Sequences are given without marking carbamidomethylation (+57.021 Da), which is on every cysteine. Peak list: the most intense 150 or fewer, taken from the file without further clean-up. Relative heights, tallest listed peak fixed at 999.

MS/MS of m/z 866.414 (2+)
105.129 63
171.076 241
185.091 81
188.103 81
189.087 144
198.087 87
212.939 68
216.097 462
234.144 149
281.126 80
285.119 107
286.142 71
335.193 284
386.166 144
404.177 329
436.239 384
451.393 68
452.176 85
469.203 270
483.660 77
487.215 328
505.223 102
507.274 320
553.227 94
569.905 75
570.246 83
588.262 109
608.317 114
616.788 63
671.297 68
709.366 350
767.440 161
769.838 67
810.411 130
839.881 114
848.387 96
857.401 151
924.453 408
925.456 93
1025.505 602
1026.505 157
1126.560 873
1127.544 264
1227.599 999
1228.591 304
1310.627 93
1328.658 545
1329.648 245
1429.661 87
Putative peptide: STNTTTTTNTTTATTSK (prob. 99%)
Calculated monoisotopic mass: 1730.8170 Da | Bond coverage: 13 of 16 | Residues whose order the peaks leave open: S1-T2, N3-T4, S16-K17
Fragment matches:
171.076: b(2)-H2O
188.103: internal-TN-CO
189.087: b(2)
198.087: internal-TN-H2O
216.097: internal-TN
234.144: y(2)
285.119: b(3)-H2O
335.193: y(3)
386.166: b(4)-H2O
404.177: b(4)
436.239: y(4)
487.215: b(5)-H2O
505.223: b(5)
507.274: y(5)
588.262: b(6)-H2O
608.317: y(6)
709.366: y(7)
810.411: y(8)
857.401: p-H2O^2+
924.453: y(9)
925.456: y(9) M+1
1025.505: y(10)
1026.505: y(10) M+1
1126.560: y(11)
1227.599: y(12)
1310.627: y(13)-H2O
1328.658: y(13)

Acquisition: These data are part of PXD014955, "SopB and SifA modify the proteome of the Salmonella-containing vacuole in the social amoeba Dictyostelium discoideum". Organisms in this study: Dictyostelium discoideum and Salmonella enterica subsp. enterica serovar Typhimurium str. 14028S. Experimental condition: fraction: gel slice 3. Enzyme: trypsin. Setup: Q Exactive, HCD.